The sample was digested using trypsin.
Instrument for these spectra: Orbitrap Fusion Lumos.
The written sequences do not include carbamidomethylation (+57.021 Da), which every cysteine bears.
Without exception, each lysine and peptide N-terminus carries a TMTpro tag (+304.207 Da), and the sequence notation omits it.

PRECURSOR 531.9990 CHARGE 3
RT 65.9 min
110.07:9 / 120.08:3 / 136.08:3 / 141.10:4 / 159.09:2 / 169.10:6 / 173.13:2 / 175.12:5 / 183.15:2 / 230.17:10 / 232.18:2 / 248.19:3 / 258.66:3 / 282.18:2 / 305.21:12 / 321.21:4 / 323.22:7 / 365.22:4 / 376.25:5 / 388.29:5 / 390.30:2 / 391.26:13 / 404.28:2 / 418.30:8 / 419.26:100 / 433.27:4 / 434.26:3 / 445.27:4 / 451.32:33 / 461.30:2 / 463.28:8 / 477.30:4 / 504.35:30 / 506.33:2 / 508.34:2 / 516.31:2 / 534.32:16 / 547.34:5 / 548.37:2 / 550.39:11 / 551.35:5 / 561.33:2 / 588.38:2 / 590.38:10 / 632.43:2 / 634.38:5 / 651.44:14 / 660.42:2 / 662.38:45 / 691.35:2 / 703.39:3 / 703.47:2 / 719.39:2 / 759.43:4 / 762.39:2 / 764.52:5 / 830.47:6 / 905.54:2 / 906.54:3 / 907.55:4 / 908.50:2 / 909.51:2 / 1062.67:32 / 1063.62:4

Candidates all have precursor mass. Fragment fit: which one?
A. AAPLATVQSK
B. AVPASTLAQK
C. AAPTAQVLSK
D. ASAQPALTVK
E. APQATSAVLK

D
Ion matches (b and y): 2 for A, 2 for B, 3 for C, 10 for D and 2 for E.

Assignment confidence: near certain
Ions assigned: 282.18: int. PAL, 305.21: cleaved tag, 376.25: b1, 445.27: b2-H2O, 451.32: y1, 463.28: b2, 506.33: a3, 516.31: b3-H2O, 534.32: b3, 550.39: y2, 634.38: a4, 651.44: y3, 662.38: b4, 759.43: b5, 764.52: y4, 830.47: b6